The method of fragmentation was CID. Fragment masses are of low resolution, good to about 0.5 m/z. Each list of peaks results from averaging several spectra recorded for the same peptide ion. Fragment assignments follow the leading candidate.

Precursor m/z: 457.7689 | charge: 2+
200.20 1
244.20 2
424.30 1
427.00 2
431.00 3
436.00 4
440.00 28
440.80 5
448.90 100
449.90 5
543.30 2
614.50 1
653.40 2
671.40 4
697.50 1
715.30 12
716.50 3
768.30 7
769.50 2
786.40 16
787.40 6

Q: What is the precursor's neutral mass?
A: A neutral mass of 913.523 Da follows from (m/z − 1.00728) × 2.

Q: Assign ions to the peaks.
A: prec-18^2+ 448.90, y8 786.40, y7 715.30, y8 isotope 787.40, b7 671.40, y2 244.20, b7-18 653.40, y4-18 424.30

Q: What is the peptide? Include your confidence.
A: KATATPTPK (0.99)

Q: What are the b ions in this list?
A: b7.

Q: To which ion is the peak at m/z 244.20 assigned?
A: m/z 244.20 represents y2, namely the last 2 residues (PK), charge 1+.

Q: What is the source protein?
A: Small ribosomal subunit protein eS8B (rps802, Q9P7B2), residues 127 to 135.

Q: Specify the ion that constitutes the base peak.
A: The m/z 448.90 peak is prec-18^2+, meaning the whole peptide after loss of water.